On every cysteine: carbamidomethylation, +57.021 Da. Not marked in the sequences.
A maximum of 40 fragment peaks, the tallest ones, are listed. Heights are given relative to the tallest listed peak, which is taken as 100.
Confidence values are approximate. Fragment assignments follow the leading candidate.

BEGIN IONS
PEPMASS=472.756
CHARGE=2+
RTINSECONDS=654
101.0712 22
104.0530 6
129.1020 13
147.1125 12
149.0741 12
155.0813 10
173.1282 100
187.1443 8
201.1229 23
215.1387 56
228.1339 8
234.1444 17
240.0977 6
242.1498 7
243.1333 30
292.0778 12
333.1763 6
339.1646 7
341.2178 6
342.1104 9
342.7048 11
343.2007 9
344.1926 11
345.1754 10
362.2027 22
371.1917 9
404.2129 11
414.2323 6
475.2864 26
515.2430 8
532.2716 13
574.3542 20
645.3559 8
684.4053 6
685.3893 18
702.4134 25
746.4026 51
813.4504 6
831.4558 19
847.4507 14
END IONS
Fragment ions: 147.1125 = y1 +K, 532.2716 = y5, 645.3559 = y6 +L, 746.4026 = y7 +T, 847.4507 = y8 +T, 129.1020 = y1-18, 201.1229 = y2-17, 515.2430 = y5-17
First choice: PTTLNEAAK
Assignment confidence: fairly high, 90%
Mods: none | Molecular formula: C40H69N11O15 | Calculated mass: 943.4975 Da | Share of listed intensity explained: 21% | Order not shown by the fragments: N5-A8

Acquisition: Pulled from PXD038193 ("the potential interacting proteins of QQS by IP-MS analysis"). Sampled organism(s): Arabidopsis thaliana. Sample details: material: anthers; time: flower stage 12-15; genotype: QQS overexpression (35S:QQS-GFP); extract: anti-GFP immunoprecipitation. Proteins were proteolysed with trypsin. Peptides were fragmented with HCD and the spectra were recorded on LTQ.